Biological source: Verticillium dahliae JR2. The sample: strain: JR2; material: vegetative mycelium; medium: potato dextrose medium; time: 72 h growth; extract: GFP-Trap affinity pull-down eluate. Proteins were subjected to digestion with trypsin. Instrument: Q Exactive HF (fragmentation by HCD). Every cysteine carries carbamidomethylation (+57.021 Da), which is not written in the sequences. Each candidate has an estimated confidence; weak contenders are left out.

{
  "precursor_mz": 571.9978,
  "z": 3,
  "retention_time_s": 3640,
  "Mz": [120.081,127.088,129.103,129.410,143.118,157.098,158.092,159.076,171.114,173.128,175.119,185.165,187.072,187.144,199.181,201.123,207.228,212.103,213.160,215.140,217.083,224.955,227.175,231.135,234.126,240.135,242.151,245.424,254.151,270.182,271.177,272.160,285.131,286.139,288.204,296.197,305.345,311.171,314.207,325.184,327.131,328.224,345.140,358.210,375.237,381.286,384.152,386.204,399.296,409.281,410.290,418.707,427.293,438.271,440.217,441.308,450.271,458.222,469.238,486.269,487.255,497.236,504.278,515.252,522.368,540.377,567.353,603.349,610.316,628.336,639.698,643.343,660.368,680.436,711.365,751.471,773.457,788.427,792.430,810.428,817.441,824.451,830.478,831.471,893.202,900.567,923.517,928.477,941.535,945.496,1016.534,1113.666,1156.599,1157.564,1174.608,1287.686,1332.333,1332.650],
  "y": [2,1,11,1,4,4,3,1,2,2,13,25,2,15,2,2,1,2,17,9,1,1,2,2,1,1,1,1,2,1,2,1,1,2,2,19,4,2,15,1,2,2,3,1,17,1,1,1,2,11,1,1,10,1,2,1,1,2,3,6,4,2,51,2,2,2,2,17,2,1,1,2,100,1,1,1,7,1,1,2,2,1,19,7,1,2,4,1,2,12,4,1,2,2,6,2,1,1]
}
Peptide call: IVTIIGTADGLGVESLR
Posterior probability: 0.99
Formula: C75H132N20O25 | Calculated mass: 1712.9672 Da | Mass error: +2.5 ppm | Share of listed intensity explained: 86% | Cleavages seen: 14 of 16 | Order not fixed by the main ion series: I1-V2, G6-T7
Annotated peaks: y6 at 660.368, y4 at 504.278, a2 at 185.165, b3-H2O at 296.197, y8 at 830.478, y5 at 603.349, y3 at 375.237, b2 at 213.160, internal TI-CO at 187.144, b3 at 314.207, y1 at 175.119, y9 at 945.496, b4-H2O at 409.281, internal GV-CO at 129.103, b4 at 427.293, internal TI at 215.140, y7 at 773.457, y12 at 1174.608, y4-H2O at 486.269, y10 at 1016.534, internal GV at 157.098, b10-H2O at 923.517, y4-NH3 at 487.255, internal IG-CO at 143.118, y1-NH3 at 158.092, internal GTAD at 345.140, internal II-CO at 199.181, y2 at 288.204, y13 at 1287.686, internal VT at 201.123, internal II at 227.175, internal TII at 328.224, a4 at 399.296, y6-NH3 at 643.343, internal IGT-H2O at 254.151, b5 at 540.377, internal AD at 187.072, internal DGL at 286.139, y12-H2O at 1156.599, b5-H2O at 522.368, internal VT-CO at 173.128, b10 at 941.535, y2-NH3 at 271.177, internal IG at 171.114, y12-NH3 at 1157.564, y3-NH3 at 358.210, internal GT at 159.076, internal ES at 217.083, y16-NH3(2+) at 792.430, b7-H2O at 680.436, internal IGT at 272.160, internal LGV at 270.182, b8-H2O at 751.471, y9-NH3 at 928.477